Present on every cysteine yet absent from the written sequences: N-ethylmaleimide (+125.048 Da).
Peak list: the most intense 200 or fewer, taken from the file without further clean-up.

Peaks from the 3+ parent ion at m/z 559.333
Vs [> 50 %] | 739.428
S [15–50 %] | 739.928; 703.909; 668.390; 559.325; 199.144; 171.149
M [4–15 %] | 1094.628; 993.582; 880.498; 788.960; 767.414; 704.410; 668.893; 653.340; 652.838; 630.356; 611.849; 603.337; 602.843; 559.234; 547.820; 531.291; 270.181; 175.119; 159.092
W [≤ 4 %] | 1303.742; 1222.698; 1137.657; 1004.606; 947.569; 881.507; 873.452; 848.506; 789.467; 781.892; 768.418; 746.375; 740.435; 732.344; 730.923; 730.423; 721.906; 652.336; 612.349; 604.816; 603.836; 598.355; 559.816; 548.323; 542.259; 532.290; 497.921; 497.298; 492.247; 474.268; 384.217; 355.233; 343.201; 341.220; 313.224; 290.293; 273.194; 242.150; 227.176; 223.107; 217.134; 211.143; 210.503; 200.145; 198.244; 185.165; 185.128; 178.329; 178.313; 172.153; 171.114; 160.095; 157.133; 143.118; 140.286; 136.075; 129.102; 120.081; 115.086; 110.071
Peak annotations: 110.071 = Imm-H; 143.118 = internal-VA-CO; 157.133 = internal-AL-CO; 171.114 = internal-VA; 171.149 = a(2)+; 172.153 = a(2)+ iso1; 175.119 = y(1)+; 185.128 = internal-AL; 199.144 = b(2)+; 200.145 = b(2)+ iso1; 227.176 = internal-LL; 242.150 = internal-LQ; 270.181 = b(3)+; 313.224 = a(4)+; 341.220 = b(4)+; 355.233 = internal-VAAL; 474.268 = y(4)+; 497.298 = y(9)++; 531.291 = y(5)+; 532.290 = y(5)+ iso1; 547.820 = y(10)++; 548.323 = y(10)++ iso1; 602.843 = y(11)-H2O++; 603.337 = y(11)-NH3++; 603.836 = y(11)-NH3++ iso1; 611.849 = y(11)++; 612.349 = y(11)++ iso1; 630.356 = y(6)+; 668.390 = y(12)++; 668.893 = y(12)++ iso1; 703.909 = y(13)++; 704.410 = y(13)++ iso1; 730.423 = y(14)-H2O++; 730.923 = y(14)-H2O++ iso1; 739.428 = y(14)++; 739.928 = y(14)++ iso1; 740.435 = y(14)++ iso2; 767.414 = y(7)+; 768.418 = y(7)+ iso1; 788.960 = y(15)++; 789.467 = y(15)++ iso1; 880.498 = y(8)+; 881.507 = y(8)+ iso1; 993.582 = y(9)+; 1094.628 = y(10)+; 1222.698 = y(11)+
Candidates:
* VVAALQTLLHVGAIDR, probability 99%
Modified residues: none
Formula: C75H130N22O21
Monoisotopic mass: 1674.9781 Da
Matched intensity: 75%
Bond coverage: 13 of 15
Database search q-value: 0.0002
Precursor neutral mass: 1674.977 Da

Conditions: Organisms in this study: Yarrowia lipolytica and Rhodotorula toruloides. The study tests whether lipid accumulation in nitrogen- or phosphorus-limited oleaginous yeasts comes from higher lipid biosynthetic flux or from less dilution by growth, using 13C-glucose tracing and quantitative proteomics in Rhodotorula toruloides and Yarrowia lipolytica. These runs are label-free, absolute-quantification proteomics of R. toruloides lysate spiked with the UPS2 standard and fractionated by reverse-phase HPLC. Sample conditions: strain: IFO0880; material: cells; method: label-free data-dependent acquisition, Orbitrap Fusion Lumos. Protein cleavage by trypsin. Frag. method: HCD.